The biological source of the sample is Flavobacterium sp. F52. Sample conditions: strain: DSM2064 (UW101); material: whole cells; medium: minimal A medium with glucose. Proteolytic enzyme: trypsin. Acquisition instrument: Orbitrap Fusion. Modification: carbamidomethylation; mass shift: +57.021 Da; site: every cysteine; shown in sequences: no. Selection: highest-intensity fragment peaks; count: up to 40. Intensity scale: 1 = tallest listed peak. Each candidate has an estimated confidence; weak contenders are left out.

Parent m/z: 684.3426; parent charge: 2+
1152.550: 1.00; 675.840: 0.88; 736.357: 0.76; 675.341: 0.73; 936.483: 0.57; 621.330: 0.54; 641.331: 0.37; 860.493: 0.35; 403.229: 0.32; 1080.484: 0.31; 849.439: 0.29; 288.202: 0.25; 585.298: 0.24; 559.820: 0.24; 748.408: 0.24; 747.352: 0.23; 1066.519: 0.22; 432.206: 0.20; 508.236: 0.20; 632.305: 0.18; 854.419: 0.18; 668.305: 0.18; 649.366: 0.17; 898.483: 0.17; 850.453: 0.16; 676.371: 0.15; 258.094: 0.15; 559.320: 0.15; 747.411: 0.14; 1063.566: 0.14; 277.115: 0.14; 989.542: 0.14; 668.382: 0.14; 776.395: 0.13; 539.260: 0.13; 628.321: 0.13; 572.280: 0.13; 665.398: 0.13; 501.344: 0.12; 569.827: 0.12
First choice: SKSESLDFADLR
How sure: 99%
Chemical formula: C58H94N16O22; Theoretical neutral mass: 1366.6729 Da; Mass error: -1.6 ppm; Matched intensity: 57%; Backbone bonds with an ion: 7 of 11; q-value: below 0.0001; Order not shown by the fragments: S1-K2, S3-E4, F8-A9, L11-R12
Assignments:
- y2, 288.202
- y3, 403.229
- b4, 432.206
- y5, 621.330
- y11-NH3²⁺, 632.305
- prec-H2O²⁺, 675.341
- prec-NH3²⁺, 675.840
- y6, 736.357
- b7, 747.352
- y7, 849.439
- y8, 936.483
- b10, 1080.484
- y10, 1152.550